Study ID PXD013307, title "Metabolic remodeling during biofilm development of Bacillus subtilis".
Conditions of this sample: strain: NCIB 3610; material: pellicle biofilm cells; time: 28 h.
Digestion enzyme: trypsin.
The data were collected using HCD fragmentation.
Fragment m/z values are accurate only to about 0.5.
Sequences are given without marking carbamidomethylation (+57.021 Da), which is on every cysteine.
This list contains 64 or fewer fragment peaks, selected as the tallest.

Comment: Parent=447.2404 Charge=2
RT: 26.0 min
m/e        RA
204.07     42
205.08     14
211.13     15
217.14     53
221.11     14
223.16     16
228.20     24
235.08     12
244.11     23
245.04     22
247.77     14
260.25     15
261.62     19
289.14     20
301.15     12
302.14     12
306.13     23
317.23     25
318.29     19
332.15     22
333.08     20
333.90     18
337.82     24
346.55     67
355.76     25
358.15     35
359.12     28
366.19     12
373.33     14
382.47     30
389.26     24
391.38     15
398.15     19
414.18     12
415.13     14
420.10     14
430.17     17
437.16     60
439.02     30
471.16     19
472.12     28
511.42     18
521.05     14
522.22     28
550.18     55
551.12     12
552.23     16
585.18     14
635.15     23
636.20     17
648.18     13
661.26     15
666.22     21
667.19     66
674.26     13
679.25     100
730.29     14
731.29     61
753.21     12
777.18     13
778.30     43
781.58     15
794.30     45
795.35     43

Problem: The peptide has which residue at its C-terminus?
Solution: Lysine, K.

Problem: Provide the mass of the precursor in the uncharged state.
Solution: 892.466 Da = 2 × (m/z − 1.00728).

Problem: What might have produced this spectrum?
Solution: VQDSFIGK (prob. 98%)

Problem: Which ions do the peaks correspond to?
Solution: {"204.07": "y2+", "211.13": "b2-NH3+", "228.20": "b2+", "317.23": "y3+", "430.17": "b4+", "666.22": "y6+", "730.29": "b7-NH3+", "794.30": "y7+"}

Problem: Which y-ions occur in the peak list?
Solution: y2, y3, y6 and y7.

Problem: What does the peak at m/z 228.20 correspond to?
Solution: The peak at m/z 228.20 belongs to b2+, i.e. the first 2 residues (VQ), charge 1+.

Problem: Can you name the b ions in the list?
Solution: b2 and b4.